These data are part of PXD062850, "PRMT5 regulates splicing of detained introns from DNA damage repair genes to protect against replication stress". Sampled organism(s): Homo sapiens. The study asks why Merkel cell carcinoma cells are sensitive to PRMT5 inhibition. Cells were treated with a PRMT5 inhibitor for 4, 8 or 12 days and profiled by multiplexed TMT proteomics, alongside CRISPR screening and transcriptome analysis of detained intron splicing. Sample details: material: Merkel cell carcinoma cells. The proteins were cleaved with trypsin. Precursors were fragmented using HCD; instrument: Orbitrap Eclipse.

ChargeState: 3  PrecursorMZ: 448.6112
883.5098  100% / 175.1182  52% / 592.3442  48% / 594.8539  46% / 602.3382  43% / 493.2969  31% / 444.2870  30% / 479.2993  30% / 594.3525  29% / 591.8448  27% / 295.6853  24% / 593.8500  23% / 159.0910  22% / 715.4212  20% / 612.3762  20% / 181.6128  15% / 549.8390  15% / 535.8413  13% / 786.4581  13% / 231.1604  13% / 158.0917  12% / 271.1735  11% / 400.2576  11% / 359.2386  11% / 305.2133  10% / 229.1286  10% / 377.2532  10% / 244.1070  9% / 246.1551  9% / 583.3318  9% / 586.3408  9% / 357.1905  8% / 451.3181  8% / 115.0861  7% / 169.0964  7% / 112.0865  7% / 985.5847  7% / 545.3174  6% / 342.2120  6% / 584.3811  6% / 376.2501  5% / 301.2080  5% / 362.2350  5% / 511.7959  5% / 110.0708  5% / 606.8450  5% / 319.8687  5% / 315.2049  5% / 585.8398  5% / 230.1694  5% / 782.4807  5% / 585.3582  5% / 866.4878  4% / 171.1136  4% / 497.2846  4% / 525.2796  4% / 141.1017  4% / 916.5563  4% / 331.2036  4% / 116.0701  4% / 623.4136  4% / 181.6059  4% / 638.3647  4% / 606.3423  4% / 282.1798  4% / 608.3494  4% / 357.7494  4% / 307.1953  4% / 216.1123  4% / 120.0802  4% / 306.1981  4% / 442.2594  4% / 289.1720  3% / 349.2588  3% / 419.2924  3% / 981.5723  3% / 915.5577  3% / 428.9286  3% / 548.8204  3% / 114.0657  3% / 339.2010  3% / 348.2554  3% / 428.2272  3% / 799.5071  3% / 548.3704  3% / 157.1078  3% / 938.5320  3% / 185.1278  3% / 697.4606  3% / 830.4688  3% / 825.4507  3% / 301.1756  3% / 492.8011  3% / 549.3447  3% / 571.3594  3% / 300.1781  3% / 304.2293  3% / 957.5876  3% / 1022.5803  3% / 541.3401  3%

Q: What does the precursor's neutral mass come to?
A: Taking the proton mass 1.00728 off the m/z and then multiplying by 3 gives 1342.812 Da.

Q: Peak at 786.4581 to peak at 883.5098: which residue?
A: Between the peaks lies a gap of 97.0517, matching proline (P), for which the residue mass is 97.0528.

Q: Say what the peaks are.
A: 175.1182 is y(1), 246.1551 is y(2), 359.2386 is y(3), 545.3174 is y(4), 602.3382 is y(5), 715.4212 is y(6), 786.4581 is y(7), 883.5098 is y(8), 442.2594 is y(8)++, 231.1604 is b(1)++, 315.2049 is b(3)++, 799.5071 is b(5), 400.2576 is b(5)++, 985.5847 is b(6), 493.2969 is b(6)++, 549.8390 is b(7)++, 585.3582 is b(8)++, 157.1078 is y(1)-H2O, 158.0917 is y(1)-NH3, 229.1286 is y(2)-NH3, 342.2120 is y(3)-NH3, 866.4878 is y(8)-NH3, 541.3401 is b(2)-NH3, 271.1735 is b(2)-NH3++, 612.3762 is b(3)-NH3, 306.1981 is b(3)-H2O++, 782.4807 is b(5)-NH3, 957.5876 is a(6), 141.1017 is int PA-CO, 169.0964 is int PA, 171.1136 is int LG, 185.1278 is int AL, 216.1123 is int GW-CO, 244.1070 is int GW, 282.1798 is int PAL, 339.2010 is int PALG, 357.1905 is int LGW, 428.2272 is int ALGW, 525.2796 is int PALGW, 638.3647 is int PALGWL, 112.0865 is imm(R-NH3), 159.0910 is imm(W), 305.2133 is cleaved tag

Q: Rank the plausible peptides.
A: [+304.2071]-RPALGWLAR [0.99]

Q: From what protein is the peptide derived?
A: Zinc finger protein-like 1 (ZFPL1, O95159), residues 238 to 246.